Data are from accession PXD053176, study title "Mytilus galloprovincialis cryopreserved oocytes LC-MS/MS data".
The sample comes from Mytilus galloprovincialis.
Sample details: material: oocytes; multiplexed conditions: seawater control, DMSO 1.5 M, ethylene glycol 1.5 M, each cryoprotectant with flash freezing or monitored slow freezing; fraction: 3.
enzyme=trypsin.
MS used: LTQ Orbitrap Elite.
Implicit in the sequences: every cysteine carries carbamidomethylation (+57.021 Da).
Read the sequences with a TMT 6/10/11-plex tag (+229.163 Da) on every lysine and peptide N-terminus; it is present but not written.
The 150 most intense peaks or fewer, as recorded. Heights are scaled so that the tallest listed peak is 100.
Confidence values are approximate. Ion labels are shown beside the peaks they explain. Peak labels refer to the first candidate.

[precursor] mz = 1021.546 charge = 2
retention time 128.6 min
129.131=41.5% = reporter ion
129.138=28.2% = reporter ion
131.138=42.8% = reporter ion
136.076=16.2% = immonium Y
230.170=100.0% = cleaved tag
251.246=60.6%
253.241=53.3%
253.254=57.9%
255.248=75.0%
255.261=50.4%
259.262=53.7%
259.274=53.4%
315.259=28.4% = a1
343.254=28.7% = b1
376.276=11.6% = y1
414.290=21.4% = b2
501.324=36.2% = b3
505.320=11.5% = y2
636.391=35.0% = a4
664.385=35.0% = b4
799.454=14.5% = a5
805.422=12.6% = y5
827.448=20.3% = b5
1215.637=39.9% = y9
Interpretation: LASYYPALEGQDEK
Assignment confidence: very strong, 99%
Other candidates: none in contention
Matched intensity: 56% | Backbone bonds with an ion: 8 of 13 | Neutral mass: 2041.077 Da | Residues the ladder does not order: P6-E9, G10-D12